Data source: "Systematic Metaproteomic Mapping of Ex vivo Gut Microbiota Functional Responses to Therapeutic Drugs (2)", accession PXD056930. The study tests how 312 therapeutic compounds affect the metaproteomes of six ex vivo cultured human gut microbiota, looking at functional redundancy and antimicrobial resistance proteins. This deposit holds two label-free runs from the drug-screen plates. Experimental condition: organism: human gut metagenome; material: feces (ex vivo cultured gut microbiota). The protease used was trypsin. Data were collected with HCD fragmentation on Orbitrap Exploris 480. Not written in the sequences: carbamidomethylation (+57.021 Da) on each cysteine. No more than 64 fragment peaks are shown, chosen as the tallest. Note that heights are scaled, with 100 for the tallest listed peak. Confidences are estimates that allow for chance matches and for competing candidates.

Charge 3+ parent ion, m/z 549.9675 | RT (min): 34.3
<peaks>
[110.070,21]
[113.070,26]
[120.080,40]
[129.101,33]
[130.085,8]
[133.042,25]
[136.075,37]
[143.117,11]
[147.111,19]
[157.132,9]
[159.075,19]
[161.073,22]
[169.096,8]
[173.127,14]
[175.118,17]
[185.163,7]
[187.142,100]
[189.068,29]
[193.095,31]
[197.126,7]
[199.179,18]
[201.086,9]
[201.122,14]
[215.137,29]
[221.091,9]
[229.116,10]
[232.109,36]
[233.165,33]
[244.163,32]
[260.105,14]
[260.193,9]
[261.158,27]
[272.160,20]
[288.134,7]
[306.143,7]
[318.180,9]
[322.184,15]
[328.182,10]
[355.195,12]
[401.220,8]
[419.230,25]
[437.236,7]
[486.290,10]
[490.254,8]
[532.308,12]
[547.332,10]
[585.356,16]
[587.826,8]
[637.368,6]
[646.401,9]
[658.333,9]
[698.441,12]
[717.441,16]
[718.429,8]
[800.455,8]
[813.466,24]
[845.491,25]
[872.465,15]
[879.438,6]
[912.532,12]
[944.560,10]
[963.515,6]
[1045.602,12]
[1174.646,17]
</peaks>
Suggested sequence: TLCVETVQAVKFPR
How sure: 99%
Alternatives: none
Precursor mass error: -0.4 ppm
Explained intensity: 30%
Observed mass: 1646.881 Da
Fragment matches:
* 120.08 = imm F
* 133.04 = imm C(cam)
* 175.12 = y1
* 187.14 = a2
* 197.13 = b2-H2O
* 215.14 = b2
* 547.33 = y4
* 587.83 = y10++
* 637.37 = y11++
* 646.40 = y5
* 717.44 = y6
* 845.49 = y7
* 944.56 = y8
* 1045.60 = y9
* 1174.65 = y10
Looks chimeric with: GMVDIVIEPK, 2+, precursor 550.81. Ions: y1 147.11, b2 189.07, y2 244.16, b3 288.13, y4 486.29, y5 585.36, y6 698.44, y7 813.47, y8 912.53